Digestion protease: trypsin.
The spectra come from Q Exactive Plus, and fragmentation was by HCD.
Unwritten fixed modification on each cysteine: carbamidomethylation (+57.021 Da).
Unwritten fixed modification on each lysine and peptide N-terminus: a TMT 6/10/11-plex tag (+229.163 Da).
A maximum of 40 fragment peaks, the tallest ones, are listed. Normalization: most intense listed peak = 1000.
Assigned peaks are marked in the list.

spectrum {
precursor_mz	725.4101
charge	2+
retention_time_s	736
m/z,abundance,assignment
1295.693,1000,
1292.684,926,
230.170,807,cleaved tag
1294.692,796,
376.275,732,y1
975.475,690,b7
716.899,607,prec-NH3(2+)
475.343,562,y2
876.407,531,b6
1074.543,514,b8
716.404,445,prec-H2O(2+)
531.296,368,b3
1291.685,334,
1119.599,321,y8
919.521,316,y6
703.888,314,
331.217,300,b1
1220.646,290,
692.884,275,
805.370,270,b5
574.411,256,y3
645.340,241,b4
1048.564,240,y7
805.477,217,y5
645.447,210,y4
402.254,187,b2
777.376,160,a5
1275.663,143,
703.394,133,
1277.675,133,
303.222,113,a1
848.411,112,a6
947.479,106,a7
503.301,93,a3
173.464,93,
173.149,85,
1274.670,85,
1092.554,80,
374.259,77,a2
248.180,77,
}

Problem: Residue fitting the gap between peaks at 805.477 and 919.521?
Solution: The gap amounts to 114.044; the matching residue is asparagine (N) at residue mass 114.043.

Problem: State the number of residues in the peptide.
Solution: 9 residues in total.

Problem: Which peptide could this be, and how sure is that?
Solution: TAENCAVVK (0.99)

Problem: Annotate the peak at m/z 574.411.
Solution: m/z 574.411 is labelled y3, which refers to the last 3 residues (VVK), charge 1+.